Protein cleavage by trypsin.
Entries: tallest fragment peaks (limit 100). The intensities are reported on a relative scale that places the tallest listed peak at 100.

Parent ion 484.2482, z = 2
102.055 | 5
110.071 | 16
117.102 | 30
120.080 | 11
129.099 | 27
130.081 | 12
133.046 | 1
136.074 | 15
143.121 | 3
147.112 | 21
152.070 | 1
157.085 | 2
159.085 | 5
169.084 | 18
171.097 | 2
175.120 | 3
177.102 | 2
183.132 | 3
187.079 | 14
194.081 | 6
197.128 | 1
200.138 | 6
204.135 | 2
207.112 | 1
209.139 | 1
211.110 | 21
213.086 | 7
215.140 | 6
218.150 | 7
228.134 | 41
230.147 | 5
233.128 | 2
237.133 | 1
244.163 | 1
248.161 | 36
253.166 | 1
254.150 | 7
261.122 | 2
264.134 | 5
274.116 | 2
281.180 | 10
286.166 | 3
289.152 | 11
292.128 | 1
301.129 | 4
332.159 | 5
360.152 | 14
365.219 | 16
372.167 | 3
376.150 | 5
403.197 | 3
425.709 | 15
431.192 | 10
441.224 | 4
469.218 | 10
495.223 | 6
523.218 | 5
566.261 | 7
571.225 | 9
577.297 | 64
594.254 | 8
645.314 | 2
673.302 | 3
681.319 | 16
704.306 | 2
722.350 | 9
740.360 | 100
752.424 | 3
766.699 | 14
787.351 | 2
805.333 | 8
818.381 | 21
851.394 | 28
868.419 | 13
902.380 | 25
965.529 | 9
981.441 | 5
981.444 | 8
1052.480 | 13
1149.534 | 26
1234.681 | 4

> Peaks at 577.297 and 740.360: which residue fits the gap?
The spacing of 163.063 matches tyrosine (Y), whose residue mass is 163.063.

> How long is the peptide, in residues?
Length: 8 residues.

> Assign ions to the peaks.
y6 = 740.36, y5 = 577.30, b2 = 228.13, y7-17 = 851.39, b2-17 = 211.11, y1 = 147.11, y3 = 365.22, imm. Y = 136.07, y7-18^2 = 425.71, y7 = 868.42, imm. F = 120.08, y5^2 = 289.15, internal-PDFA = 431.19, y6-18 = 722.35, y2 = 218.15, internal-PD = 213.09, a2 = 200.14, internal-YPDF = 523.22, internal-YPD = 376.15, internal-QY-28 = 264.13, internal-YP-28 = 233.13, internal-YP = 261.12, internal-QY = 292.13

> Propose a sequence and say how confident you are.
VQYPDFAK, 99%

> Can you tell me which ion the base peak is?
m/z 740.360 corresponds to y6, i.e. the last 6 residues (YPDFAK), charge 1+.

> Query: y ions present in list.
y1, y2, y3, y5, y6 and y7.

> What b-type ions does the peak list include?
b2.